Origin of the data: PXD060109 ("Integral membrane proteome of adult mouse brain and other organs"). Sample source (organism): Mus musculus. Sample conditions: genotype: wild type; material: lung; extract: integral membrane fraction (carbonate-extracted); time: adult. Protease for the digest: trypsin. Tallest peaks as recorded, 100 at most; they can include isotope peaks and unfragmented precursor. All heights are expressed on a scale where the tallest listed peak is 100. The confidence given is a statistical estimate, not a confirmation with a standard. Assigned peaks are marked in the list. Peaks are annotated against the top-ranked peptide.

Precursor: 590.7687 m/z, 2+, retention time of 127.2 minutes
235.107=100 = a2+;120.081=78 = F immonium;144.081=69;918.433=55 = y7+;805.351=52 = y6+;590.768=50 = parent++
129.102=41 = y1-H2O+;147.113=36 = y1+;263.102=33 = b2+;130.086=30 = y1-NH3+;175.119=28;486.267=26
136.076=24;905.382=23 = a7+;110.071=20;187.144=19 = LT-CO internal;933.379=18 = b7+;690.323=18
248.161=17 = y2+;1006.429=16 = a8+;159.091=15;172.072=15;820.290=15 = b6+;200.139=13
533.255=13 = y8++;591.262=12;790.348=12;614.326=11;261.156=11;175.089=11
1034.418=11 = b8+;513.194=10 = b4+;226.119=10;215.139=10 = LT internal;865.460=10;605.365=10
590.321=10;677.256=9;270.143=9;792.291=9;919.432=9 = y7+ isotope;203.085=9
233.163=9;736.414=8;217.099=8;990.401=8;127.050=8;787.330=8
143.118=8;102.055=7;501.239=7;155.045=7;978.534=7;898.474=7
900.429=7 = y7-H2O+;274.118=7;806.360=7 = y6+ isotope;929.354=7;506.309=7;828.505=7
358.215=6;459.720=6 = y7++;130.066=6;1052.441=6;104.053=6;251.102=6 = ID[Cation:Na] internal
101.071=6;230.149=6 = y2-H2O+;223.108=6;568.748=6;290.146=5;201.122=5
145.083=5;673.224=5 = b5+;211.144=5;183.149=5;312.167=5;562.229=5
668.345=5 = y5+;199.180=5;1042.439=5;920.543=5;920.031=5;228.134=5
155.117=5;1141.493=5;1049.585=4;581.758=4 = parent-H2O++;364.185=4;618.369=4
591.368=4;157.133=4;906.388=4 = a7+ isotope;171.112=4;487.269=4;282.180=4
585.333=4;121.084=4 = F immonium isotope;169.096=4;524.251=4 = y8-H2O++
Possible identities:
- DFIDC[Carbamidomethyl]FLTK, carrying a sodium ion in place of a proton (+21.982 Da) at an undetermined site 90%
From protein: Cytochrome P450 2F2 (Cyp2f2, P33267)
Location: 263-271
Protein's organism: Mus musculus